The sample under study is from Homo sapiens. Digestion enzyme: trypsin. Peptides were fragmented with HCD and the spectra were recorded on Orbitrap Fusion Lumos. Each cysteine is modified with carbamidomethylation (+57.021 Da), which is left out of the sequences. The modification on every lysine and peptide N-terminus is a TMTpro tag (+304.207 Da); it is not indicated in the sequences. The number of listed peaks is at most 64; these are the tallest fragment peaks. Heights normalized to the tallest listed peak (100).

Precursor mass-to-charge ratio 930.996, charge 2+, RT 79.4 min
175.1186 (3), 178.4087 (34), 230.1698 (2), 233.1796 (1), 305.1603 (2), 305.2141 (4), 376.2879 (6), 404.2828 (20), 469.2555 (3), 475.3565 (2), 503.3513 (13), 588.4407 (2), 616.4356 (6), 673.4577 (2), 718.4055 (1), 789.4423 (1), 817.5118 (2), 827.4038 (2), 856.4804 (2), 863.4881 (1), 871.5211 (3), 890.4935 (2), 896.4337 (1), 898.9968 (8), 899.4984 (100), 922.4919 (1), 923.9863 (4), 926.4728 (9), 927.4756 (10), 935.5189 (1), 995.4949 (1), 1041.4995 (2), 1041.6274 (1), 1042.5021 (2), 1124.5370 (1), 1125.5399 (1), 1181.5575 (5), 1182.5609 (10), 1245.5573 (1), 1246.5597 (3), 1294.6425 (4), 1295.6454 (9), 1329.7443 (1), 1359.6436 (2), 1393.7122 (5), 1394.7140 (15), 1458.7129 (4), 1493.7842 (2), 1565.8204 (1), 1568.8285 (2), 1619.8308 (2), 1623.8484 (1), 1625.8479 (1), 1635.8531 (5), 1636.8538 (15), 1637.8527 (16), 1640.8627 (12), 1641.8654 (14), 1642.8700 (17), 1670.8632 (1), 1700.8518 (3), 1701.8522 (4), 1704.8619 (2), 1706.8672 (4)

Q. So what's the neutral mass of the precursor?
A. It comes to 1859.977 Da, via (m/z − 1.00728) × 2.

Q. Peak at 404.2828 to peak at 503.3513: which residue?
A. Gap 99.0685: valine (V), residue mass 99.0684.

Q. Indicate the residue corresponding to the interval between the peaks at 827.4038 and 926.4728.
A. They sit 99.0690 apart, and that matches valine (V) (residue mass 99.0684).

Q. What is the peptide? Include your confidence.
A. VVIGM[Oxidation]DVAASEFFR - 0.99

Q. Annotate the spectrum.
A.
175.1186 → y1
305.1603 → y2-NH3
305.2141 → cleaved tag
376.2879 → a1
404.2828 → b1
469.2555 → y3
475.3565 → a2
503.3513 → b2
588.4407 → a3
616.4356 → b3
673.4577 → b4
827.4038 → y7
871.5211 → b6-CH4SO
898.9968 → precursor-CH4SO^2+
926.4728 → y8
927.4756 → y8 isotope
935.5189 → b6
1041.4995 → y9
1041.6274 → b8-CH4SO
1124.5370 → y10-CH4SO
1125.5399 → y10-CH4SO isotope
1181.5575 → y11-CH4SO
1245.5573 → y11
1294.6425 → y12-CH4SO
1393.7122 → y13-CH4SO

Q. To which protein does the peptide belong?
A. Alpha-enolase (ENO1, P06733), residues 240 to 253.

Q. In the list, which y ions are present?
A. y1, y3, y7, y8, y9 and y11.